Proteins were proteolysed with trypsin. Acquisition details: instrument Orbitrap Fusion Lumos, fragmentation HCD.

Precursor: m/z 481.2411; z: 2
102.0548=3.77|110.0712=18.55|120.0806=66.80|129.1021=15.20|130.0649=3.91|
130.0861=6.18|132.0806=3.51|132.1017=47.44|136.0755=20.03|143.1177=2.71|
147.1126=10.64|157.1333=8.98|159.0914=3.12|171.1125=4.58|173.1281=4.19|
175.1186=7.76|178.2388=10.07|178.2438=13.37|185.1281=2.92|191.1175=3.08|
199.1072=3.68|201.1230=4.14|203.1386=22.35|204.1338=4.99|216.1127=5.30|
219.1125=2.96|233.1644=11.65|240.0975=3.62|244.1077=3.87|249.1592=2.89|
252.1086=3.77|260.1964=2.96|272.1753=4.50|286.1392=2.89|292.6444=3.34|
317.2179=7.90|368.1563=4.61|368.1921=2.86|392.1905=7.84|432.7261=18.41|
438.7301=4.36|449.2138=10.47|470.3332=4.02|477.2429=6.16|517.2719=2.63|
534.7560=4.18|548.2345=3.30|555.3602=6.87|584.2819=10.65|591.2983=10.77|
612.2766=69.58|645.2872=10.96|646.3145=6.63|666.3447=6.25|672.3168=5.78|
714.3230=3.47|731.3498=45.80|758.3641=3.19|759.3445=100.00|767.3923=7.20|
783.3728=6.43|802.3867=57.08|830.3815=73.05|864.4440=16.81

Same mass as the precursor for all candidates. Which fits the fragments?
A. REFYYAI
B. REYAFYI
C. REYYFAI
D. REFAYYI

C, which is REYYFAI. Matched b and y ions: 4 for A, 3 for B, 6 for C and 2 for D.

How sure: 0.85
Assigned peaks:
* 132.1017 = y1
* 203.1386 = y2
* 449.2138 = b3
* 612.2766 = b4
* 759.3445 = b5
* 830.3815 = b6
* 185.1281 = y2-H2O
* 584.2819 = a4
* 731.3498 = a5
* 802.3867 = a6
* 191.1175 = internal FA-CO
* 219.1125 = internal FA
* 102.0548 = immonium E
* 120.0806 = immonium F
* 136.0755 = immonium Y